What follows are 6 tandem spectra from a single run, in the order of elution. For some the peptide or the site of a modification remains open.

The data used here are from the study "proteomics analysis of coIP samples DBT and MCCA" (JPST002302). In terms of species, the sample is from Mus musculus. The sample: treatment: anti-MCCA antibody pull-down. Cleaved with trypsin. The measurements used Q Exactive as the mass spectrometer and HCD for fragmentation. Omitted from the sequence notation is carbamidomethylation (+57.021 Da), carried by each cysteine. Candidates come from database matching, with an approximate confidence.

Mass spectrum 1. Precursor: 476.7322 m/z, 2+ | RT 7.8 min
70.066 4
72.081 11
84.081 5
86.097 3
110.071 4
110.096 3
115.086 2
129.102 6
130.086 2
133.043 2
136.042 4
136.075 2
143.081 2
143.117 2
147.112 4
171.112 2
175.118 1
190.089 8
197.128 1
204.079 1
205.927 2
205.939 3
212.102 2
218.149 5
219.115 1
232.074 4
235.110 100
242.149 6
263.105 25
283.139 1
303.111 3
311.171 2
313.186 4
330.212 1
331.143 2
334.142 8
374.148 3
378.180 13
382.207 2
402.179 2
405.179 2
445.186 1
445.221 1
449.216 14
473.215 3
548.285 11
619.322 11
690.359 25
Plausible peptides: {"M[+31.9898]VAAVACAK": "good"}
Assignments: 72.081 (Imm-V), 84.081 (Imm-K-17), 115.086 (AA-28 internal), 129.102 (y_1-18), 130.086 (y_1-17), 133.043 (Imm-C(cam)), 136.042 (a_1), 143.081 (AA internal), 143.117 (VA-28 internal), 147.112 (y_1), 171.112 (VA internal), 204.079 (AC-28 internal), 218.149 (y_2), 232.074 (AC internal), 235.110 (a_2), 242.149 (VAA internal), 263.105 (b_2), 303.111 (ACA internal), 313.186 (AAVA internal), 331.143 (VAC internal), 334.142 (b_3), 378.180 (y_3), 402.179 (AVAC internal), 405.179 (b_4), 449.216 (y_4), 548.285 (y_5), 619.322 (y_6), 690.359 (y_7)

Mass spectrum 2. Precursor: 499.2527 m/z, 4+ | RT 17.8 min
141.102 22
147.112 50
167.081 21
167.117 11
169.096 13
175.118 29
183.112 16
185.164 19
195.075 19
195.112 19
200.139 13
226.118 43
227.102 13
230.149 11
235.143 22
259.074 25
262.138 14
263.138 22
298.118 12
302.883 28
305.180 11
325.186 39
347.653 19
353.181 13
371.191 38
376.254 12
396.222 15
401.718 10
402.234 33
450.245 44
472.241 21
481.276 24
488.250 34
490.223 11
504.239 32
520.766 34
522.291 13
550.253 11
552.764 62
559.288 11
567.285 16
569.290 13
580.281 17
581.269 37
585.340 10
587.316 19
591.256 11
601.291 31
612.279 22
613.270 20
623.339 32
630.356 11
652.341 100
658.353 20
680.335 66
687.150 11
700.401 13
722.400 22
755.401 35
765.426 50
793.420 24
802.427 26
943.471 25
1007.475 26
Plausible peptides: unknown

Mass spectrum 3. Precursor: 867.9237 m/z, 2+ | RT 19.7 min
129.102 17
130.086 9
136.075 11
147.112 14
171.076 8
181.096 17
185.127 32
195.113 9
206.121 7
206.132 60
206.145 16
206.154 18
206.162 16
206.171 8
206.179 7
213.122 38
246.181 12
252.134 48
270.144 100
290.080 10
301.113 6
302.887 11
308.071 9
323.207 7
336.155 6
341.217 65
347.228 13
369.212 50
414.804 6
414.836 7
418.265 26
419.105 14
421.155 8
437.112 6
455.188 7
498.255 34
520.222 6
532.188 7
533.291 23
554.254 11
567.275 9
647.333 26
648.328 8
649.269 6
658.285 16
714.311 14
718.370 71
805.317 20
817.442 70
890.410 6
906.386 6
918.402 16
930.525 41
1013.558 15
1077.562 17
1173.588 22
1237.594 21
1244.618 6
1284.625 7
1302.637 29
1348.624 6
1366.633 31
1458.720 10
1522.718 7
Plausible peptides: {"[+26.0157]-VSGVECM[+15.9949]IVANDATVK": "good"}
Assignments: 129.102 (y_1-18), 130.086 (y_1-17), 147.112 (y_1), 185.127 (a_2), 195.113 (b_2-18), 213.122 (b_2), 246.181 (y_2), 252.134 (b_3-18), 270.144 (b_3), 290.080 (EC internal), 301.113 (AND internal), 308.071 (CM[+15.9949] internal), 341.217 (a_4), 347.228 (y_3), 369.212 (b_4), 418.265 (y_4), 419.105 (ECM[+15.9949]-18 internal), 421.155 (CM[+15.9949]I internal), 437.112 (ECM[+15.9949] internal), 498.255 (b_5), 520.222 (CM[+15.9949]IV internal), 533.291 (y_5), 647.333 (y_6), 658.285 (b_6), 718.370 (y_7), 805.317 (b_7), 817.442 (y_8), 890.410 (a_8), 918.402 (b_8), 930.525 (y_9), 1013.558 (y_10-64), 1077.562 (y_10), 1173.588 (y_11-64), 1237.594 (y_11), 1302.637 (y_12-64), 1348.624 (y_12-18), 1366.633 (y_12), 1458.720 (y_14-64), 1522.718 (y_14)

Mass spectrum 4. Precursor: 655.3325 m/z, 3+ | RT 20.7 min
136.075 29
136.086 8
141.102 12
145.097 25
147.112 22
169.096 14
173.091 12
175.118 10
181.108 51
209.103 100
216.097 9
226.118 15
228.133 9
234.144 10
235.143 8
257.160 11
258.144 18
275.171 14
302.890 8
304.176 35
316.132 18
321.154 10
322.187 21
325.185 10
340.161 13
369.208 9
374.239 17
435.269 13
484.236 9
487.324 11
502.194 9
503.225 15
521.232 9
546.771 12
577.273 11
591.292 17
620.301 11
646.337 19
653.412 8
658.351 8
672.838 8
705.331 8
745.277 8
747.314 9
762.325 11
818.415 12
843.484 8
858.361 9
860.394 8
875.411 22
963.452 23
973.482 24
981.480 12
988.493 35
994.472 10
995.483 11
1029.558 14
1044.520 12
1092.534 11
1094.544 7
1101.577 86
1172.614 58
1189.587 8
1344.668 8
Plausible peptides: {"TAGGAYVPAM[+15.9949]ADENIIVQK": "good", "TAGGAYVP[+15.9949]AMADENIIVQK": "speculative"}
Assignments (best match): 136.075 (Imm-Y), 145.097 (a_2), 147.112 (y_1), 173.091 (b_2), 257.160 (y_2-18), 258.144 (y_2-17), 275.171 (y_2), 316.132 (PAM[+15.9949] internal), 340.161 (b_5-18), 374.239 (y_3), 487.324 (y_4), 502.194 (PAM[+15.9949]AD internal), 503.225 (b_6-18), 521.232 (b_6), 620.301 (b_7), 672.838 (y_12^2+), 843.484 (y_7), 1029.558 (y_9), 1344.668 (y_12)

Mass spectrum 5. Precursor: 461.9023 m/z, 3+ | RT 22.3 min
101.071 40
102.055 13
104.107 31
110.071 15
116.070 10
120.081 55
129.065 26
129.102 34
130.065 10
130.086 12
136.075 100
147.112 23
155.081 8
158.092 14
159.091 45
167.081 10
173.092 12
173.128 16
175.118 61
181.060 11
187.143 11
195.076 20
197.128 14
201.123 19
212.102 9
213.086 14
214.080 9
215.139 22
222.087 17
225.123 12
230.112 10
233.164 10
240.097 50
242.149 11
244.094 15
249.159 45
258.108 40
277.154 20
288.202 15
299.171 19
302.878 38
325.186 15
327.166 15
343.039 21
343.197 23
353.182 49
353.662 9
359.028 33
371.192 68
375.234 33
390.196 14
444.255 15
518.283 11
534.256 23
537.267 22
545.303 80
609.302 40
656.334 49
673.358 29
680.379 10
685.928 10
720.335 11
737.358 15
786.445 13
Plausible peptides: {"[+42.0106]-NTLYLQM[+15.9949]SSLR": "good"}
Assignments: 101.071 (Imm-Q), 129.065 (a_1), 136.075 (Imm-Y), 158.092 (y_1-17), 175.118 (y_1), 230.112 (a_2), 240.097 (b_2-18), 258.108 (b_2), 288.202 (y_2), 343.197 (a_3), 353.182 (b_3-18), 371.192 (b_3), 375.234 (y_3), 444.255 (y_4-18), 534.256 (b_4), 545.303 (y_5-64), 609.302 (y_5), 673.358 (y_6-64), 720.335 (y_6-17), 737.358 (y_6), 786.445 (y_7-64)

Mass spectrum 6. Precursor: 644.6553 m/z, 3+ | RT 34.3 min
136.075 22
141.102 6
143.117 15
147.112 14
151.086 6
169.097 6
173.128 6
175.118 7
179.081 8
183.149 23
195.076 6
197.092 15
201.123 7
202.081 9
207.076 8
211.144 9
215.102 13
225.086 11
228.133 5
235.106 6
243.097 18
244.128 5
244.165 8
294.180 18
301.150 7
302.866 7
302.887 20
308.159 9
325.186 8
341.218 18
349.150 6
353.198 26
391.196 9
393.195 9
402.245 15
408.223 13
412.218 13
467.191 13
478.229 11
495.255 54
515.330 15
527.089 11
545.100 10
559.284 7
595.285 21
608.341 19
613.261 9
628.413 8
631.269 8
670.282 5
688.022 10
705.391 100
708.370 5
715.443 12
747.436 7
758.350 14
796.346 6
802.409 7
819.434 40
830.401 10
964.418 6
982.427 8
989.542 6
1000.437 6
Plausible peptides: {"[+42.0106]-EAYKDFFGINPISNFK": "good"}
Assignments: 136.075 (Imm-Y), 147.112 (y_1), 173.128 (IS-28 internal), 183.149 (PI-28 internal), 201.123 (IS internal), 202.081 (SN internal), 211.144 (PI internal), 215.102 (a_2), 225.086 (b_2-18), 228.133 (IN internal), 235.106 (AY internal), 243.097 (b_2), 244.128 (KD internal), 294.180 (y_2), 325.186 (INP internal), 349.150 (SNF internal), 353.198 (y_6^2+), 391.196 (y_3-17), 408.223 (y_3), 412.218 (NPIS internal), 467.191 (DFFG internal), 478.229 (y_4-17), 495.255 (y_4), 559.284 (PISNF internal), 608.341 (y_5), 631.269 (b_5-18), 705.391 (y_6), 796.346 (b_6), 802.409 (y_7-17), 819.434 (y_7), 982.427 (b_8-18), 989.542 (y_9), 1000.437 (b_8)